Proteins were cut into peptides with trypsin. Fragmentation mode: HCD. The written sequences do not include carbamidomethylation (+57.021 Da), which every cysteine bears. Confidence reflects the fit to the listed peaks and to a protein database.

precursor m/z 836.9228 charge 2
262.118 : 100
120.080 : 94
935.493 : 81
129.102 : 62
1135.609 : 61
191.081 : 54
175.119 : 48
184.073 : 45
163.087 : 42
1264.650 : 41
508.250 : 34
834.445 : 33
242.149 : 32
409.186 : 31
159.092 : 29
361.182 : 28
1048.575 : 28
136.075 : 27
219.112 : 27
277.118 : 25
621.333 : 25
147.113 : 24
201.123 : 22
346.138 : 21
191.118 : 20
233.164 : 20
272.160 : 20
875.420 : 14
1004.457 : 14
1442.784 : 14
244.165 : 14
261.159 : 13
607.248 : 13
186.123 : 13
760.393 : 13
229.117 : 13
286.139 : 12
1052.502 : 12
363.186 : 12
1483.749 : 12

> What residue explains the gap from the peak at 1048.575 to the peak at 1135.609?
Spacing 87.034 -> serine (S), residue mass 87.032.

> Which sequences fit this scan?
(+43.01)-FAFESITNVIFGER (secure, 99%)

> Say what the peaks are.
{"120.080": "imm(F)", "163.087": "a1", "175.119": "y1", "191.081": "b1", "191.118": "internal AF-28", "201.123": "internal SI", "219.112": "internal AF", "233.164": "internal IF-28", "261.159": "internal IF", "262.118": "b2", "277.118": "internal FE", "361.182": "y3", "409.186": "b3", "508.250": "y4", "607.248": "b5-18", "621.333": "y5", "834.445": "y7", "935.493": "y8", "1048.575": "y9", "1052.502": "b9", "1135.609": "y10", "1264.650": "y11"}